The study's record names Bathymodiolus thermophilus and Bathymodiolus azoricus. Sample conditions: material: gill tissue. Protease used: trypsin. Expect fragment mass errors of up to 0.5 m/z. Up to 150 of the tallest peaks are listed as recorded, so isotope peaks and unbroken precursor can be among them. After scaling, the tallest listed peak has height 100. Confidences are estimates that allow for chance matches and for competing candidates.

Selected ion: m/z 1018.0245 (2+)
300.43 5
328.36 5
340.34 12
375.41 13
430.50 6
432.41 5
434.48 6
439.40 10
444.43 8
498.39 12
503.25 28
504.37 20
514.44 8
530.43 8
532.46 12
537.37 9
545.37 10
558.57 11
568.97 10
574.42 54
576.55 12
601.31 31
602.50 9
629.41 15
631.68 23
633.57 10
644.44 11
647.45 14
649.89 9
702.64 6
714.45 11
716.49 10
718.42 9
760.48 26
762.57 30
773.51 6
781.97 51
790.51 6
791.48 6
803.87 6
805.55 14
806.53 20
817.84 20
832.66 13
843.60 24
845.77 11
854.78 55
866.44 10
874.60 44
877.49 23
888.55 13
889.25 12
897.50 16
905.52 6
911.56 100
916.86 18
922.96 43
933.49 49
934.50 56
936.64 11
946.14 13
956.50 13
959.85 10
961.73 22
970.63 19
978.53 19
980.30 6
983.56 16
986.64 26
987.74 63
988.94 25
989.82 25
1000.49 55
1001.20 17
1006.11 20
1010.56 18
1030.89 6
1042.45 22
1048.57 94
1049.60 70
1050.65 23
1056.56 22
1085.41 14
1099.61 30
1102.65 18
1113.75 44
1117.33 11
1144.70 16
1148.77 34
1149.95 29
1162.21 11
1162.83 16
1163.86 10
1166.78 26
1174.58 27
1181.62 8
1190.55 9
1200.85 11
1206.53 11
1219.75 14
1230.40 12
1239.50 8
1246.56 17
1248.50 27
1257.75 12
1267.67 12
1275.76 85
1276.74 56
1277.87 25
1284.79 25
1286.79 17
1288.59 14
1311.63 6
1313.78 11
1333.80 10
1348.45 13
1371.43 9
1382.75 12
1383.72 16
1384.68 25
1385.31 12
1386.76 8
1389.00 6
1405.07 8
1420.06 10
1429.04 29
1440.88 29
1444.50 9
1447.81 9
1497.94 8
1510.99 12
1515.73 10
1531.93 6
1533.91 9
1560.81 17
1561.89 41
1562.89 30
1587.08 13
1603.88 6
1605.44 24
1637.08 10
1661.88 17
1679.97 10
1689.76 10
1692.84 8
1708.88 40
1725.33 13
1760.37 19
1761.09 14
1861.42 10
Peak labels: y3 = 375.41 | y4 = 432.41 | y5 = 503.25 | y6 = 574.42 | y8 = 702.64 | y11 = 933.49 | y12 = 1048.57 | y14 = 1275.76 | y15 = 1389.00 | y17 = 1560.81 | y18²⁺ = 854.78 | b3 = 328.36 | b5 = 532.46 | b6 = 647.45 | b7 = 760.48 | b8 = 874.60 | b9 = 987.74 | b10 = 1102.65 | b13 = 1333.80 | b17 = 1603.88 | y14-H2O = 1257.75 | b5-H2O = 514.44 | b6-H2O = 629.41 | b9-NH3 = 970.63 | b14-H2O = 1386.76 | a3 = 300.43 | b9 13C = 988.94 | y12 13C = 1049.60 | y14 13C = 1276.74
Sequence: TLLFGDINIDGSSAGAAGVEK
Estimated confidence: 99%
Modifications: none
Elemental formula: C88H143N23O32
Precursor mass error: +3.7 ppm
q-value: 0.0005
Neutral mass: 2034.034 Da